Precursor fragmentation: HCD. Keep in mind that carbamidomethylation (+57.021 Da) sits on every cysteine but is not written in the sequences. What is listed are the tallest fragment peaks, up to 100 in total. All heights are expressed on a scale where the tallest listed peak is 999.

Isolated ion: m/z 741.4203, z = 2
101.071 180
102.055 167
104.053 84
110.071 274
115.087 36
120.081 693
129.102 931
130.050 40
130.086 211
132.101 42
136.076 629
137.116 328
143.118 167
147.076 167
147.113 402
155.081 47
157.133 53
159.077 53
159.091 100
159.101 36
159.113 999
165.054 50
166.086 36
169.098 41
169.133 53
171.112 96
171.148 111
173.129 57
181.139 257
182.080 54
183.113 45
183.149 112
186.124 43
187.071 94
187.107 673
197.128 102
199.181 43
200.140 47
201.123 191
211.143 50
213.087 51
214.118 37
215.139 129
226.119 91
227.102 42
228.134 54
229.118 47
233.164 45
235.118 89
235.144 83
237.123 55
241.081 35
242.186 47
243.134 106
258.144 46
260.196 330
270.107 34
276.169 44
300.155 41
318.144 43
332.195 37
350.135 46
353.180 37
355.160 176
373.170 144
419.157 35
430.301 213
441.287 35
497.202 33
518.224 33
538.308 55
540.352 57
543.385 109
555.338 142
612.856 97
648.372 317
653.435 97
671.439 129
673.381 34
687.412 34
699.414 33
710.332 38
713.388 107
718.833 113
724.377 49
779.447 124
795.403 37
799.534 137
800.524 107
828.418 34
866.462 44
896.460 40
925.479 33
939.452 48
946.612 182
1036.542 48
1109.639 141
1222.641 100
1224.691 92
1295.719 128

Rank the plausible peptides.
SVADYFKQIGIIK (99%)

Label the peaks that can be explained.
159.113 (a2), 129.102 (y1-18), 120.081 (immonium F), 187.107 (b2), 136.076 (immonium Y), 147.113 (y1), 260.196 (y2), 648.372 (y11^2), 430.301 (y4), 130.086 (y1-17), 946.612 (y8), 101.071 (immonium Q), 355.160 (b4-18), 143.118 (int VA-28), 373.170 (b4), 555.338 (y9^2), 799.534 (y7), 671.439 (y6), 1295.719 (y11), 543.385 (y5), 1222.641 (b11), 612.856 (y10^2), 171.112 (int VA), 187.071 (int AD), 1224.691 (y10), 159.077 (int AD-28), 939.452 (b8), 242.186 (y2-18), 350.135 (int ADY), 258.144 (b3), 276.169 (int FK), 169.098 (b2-18), 518.224 (b5-18), 497.202 (int ADYF)

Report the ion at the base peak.
The ion at m/z 159.113 is a2, corresponding to the first 2 residues (SV), charge 1+, minus CO.

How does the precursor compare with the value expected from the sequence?
With a calculated m/z of 741.4218, the error comes to -2.0 ppm.